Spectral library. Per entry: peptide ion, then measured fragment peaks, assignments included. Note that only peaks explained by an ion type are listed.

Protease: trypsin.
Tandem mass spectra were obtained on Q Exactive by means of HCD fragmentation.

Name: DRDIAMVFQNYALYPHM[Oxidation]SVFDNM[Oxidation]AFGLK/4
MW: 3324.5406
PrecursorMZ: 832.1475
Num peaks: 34
260.196 4 y2
276.134 22 int. AFG
317.218 14 y3
348.191 6 int. YAL
349.150 14 int. NYA
387.162 7 b3
390.176 8 int. FQN
401.199 5 b7++
462.233 6 int. NYAL
464.286 12 y4
500.245 6 b4
535.323 8 y5
543.288 4 a5
571.283 36 b5
595.785 4 b10++
674.328 16 a6
677.314 9 b11++
702.322 82 b6
764.360 11 y26++++
773.396 35 a7
796.402 6 y7
801.391 100 b7
847.428 3 y8-CH4SO
911.426 4 y8
920.464 13 a8
948.459 30 b8
994.498 6 y9-CH4SO
1058.496 7 y9
1076.519 14 b9
1157.562 4 y10
1180.549 6 y20-H2O++
1190.562 15 b10
1244.596 8 y11
1527.711 3 y26++
Certainty: strong, 90%

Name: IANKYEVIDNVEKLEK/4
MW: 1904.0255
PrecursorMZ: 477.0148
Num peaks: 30
136.076 91 imm(Y)
147.113 100 y1
157.133 47 a2
185.128 24 b2
258.145 33 y2-H2O
276.155 17 y2
343.161 18 int. IDN
371.228 18 y3-H2O
389.239 27 y3
392.181 17 int. YEV
430.248 23 y7++
487.760 19 y8++
517.334 29 y4
520.278 13 int. KYEV
544.304 14 y9++
544.806 14 y9++ isotope
593.838 12 y10++
597.986 21 y15+++
628.366 13 y5-H2O
646.377 63 y5
719.374 14 b6
739.891 15 y12++
740.390 20 y12++ isotope
745.446 24 y6
803.938 12 y13++
818.441 21 b7
859.487 30 y7
957.487 21 y8-NH3
974.515 61 y8
1087.598 19 y9
Certainty: very strong, 99%